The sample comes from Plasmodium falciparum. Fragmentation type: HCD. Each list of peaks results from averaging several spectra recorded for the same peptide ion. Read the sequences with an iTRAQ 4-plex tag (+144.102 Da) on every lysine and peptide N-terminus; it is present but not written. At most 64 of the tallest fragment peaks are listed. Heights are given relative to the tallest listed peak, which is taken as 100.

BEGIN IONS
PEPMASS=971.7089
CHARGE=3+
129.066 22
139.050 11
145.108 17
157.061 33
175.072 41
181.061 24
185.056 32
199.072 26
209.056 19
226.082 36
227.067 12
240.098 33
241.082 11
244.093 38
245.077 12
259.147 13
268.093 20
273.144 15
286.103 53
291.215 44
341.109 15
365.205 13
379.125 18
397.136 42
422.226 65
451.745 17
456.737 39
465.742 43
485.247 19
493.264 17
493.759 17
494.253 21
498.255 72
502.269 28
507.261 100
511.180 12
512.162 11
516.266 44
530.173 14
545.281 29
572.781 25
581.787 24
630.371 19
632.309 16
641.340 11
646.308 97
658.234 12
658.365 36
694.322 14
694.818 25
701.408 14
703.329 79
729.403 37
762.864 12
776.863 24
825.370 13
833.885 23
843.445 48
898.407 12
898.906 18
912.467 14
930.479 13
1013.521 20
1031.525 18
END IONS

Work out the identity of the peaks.
545.281 b3 +DRE | 273.144 b3^2 | 658.365 b4 +L | 729.403 b5 +A | 365.205 b5^2 | 843.445 b6 +N | 422.226 b6^2 | 930.479 b7 +S | 465.742 b7^2 | 1031.525 b8 +T | 516.266 b8^2 | 581.787 b9^2 +M | 646.308 b10^2 +E | 703.329 b11^2 +N | 776.863 b12^2 +F | 833.885 b13^2 +N | 898.407 b14^2 +E | 175.072 y2-H3PO4 | 641.340 b4-NH3 | 912.467 b7-H2O | 456.737 b7-H2O^2 | 1013.521 b8-H2O | 507.261 b8-H2O^2 | 572.781 b9-H2O^2 | 694.322 b11-H2O^2 | 694.818 b11-NH3^2 | 825.370 b13-NH3^2 | 630.371 a4 | 701.408 a5 | 226.082 int EN-H2O | 227.067 int DE-H2O | 244.093 int EN | 245.077 int DE | 145.108 whole tag | 898.906 b14^2+i

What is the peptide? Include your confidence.
DRELANSTMENFNENDDENEES(ph)S
Match probability: 0.90
Other contenders: DRELANSTMENFNENDDENEESS(ph) (0.05)

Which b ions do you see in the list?
b3, b4, b5, b6, b7, b8, b9, b10, b11, b12, b13 and b14.